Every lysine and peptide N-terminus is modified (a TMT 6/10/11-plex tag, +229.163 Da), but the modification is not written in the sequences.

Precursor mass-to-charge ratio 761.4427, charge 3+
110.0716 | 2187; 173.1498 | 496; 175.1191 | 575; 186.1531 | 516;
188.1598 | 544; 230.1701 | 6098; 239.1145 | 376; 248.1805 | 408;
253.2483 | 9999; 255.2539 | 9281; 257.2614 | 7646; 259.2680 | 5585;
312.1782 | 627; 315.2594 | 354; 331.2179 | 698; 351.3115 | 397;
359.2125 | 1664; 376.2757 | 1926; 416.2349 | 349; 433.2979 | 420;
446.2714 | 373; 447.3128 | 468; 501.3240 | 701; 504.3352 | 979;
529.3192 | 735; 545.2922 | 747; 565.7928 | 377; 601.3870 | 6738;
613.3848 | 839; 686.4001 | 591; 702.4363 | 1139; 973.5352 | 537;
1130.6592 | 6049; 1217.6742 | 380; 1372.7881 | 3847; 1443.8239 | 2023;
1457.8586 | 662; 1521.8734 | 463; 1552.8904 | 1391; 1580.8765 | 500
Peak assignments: 376.2757 y1+, 447.3128 y2+, 504.3352 y3+, 601.3870 y4+, 702.4363 y5+, 359.2125 b1+, 545.2922 b2+, 1130.6592 b5+, 1372.7881 b7+, 1443.8239 b8+, 1580.8765 b9+, 331.2179 a1+, 1552.8904 a9+, 110.0716 H immonium, 230.1701 intact tag
Best candidate: EWIKDIEAHTPGAK - 99%
Molecular formula: C96[13C]12H171N22[15N]3O28; Mass error: +1.0 ppm; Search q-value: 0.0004; Protein: thioredoxin-dependent peroxiredoxin (KIW84_072235, A0A9D4ZWX1); Protein's organism: Pisum sativum; Observed mass: 2281.306 Da; Order taken from the database: I3-D5, I6-E7

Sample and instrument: The sample was obtained from Lathyrus oleraceus subsp. oleraceus. Digested with trypsin. Recorded on Q Exactive.